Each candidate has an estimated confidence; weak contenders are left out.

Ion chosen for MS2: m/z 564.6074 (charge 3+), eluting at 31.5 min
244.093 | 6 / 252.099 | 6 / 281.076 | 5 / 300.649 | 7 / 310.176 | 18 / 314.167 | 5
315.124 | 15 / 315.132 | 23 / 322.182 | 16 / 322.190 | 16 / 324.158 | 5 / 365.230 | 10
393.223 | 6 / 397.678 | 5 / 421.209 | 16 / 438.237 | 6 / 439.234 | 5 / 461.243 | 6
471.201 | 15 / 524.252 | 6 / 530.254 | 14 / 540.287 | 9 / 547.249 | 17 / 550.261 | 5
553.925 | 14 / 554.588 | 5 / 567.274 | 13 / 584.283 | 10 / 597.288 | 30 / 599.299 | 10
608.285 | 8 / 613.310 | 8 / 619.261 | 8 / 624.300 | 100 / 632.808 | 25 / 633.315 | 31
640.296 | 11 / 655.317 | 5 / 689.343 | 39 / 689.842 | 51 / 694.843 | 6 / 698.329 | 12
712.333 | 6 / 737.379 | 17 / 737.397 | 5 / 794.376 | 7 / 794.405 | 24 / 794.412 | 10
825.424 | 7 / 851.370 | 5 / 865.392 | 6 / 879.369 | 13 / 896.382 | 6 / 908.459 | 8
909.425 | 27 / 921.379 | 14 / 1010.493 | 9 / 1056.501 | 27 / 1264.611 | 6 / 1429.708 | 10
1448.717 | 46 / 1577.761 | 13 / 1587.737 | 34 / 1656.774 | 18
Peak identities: 310.18 y2 +YK, 438.24 y3 +Q, 567.27 y4 +E, 624.30 y5 +G, 737.38 y6 +I, 794.41 y7 +G, 909.43 y8 +D, 1056.50 y9 +F, 597.29 y10^2+ +H, 1264.61 y11 +A, 632.81 y11^2+, 689.34 y12^2+ +I, 1448.72 y13 +A, 1577.76 y14 +E, 244.09 b2 +NE, 315.13 b3 +A, 421.21 y3-NH3, 550.26 y4-NH3, 322.19 int(IAH), 393.22 int(AIAH), 471.20 int(AHFD), 633.32 y11^2+ iso1, 689.84 y12^2+ iso1
Top hit: NEAIAHFDGIGEQYK (99%)
Modifications: none
Molecular formula: C75H110N20O25
Theoretical neutral mass: 1690.7951 Da
Explained intensity: 59%
Backbone bonds with an ion: 13 of 14
Protein match: Threonine--tRNA ligase (thrS, B8GZS7)
Organism: Caulobacter vibrioides
Observed mass: 1690.800 Da
Residues the ladder does not order: Y14-K15

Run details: Derived from Caulobacter vibrioides NA1000. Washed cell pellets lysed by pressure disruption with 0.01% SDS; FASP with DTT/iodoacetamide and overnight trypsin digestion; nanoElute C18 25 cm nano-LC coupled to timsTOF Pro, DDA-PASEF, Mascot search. Conditions of this sample: strain: NA1000; material: whole cells. Digestion of the proteins employed trypsin. The instrument used was timsTOF Pro.